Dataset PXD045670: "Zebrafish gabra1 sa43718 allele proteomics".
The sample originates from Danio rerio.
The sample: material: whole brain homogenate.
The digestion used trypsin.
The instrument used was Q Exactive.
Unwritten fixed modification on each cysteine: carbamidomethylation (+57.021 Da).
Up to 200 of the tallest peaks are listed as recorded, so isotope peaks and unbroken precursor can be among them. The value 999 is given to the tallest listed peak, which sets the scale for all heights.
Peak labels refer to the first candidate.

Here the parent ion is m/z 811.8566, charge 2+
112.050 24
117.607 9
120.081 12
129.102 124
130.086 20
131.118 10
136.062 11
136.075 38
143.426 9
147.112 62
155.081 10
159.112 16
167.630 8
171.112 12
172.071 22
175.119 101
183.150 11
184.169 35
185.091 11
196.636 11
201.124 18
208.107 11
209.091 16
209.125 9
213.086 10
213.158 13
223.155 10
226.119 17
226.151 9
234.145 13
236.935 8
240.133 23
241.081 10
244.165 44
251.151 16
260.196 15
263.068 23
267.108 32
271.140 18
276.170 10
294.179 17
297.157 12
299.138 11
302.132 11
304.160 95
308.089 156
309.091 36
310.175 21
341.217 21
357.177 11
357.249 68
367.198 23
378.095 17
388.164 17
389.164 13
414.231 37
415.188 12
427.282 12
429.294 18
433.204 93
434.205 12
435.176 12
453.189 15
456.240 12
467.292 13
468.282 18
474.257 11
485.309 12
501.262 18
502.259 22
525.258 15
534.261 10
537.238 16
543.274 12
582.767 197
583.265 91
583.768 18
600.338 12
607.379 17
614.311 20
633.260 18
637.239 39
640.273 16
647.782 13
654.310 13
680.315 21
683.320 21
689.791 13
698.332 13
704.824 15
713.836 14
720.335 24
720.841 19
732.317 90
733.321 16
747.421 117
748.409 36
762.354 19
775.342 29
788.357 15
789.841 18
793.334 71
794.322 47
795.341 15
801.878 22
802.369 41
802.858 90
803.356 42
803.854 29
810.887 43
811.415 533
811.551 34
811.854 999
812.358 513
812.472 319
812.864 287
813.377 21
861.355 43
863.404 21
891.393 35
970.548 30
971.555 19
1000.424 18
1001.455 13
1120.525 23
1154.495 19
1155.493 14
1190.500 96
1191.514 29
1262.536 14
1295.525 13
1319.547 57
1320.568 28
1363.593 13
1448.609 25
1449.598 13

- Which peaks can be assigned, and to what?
  m/z 175.119: y1
m/z 304.160: y2
m/z 433.204: y3
m/z 732.317: y6
m/z 861.355: y7
m/z 582.767: y9++
m/z 640.273: y10++
m/z 762.354: b7
m/z 891.393: b8
m/z 1190.500: b11
m/z 1319.547: b12
m/z 1448.609: b13
m/z 415.188: y3-H2O
m/z 1000.424: y8-NH3
m/z 1262.536: y10-NH3
m/z 1363.593: y11-NH3
m/z 863.404: a8
m/z 802.858: precursor-H2O++
m/z 811.854: precursor++
m/z 120.081: imm(F)
m/z 434.205: y3 isotope
m/z 583.265: y9++ isotope
m/z 583.768: y9++ 2nd isotope
m/z 733.321: y6 isotope
m/z 803.356: precursor-H2O++ isotope
m/z 803.854: precursor-H2O++ 2nd isotope
m/z 812.358: precursor++ isotope
m/z 812.864: precursor++ 2nd isotope

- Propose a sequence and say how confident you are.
  GGQTDFREPSDEER, 99%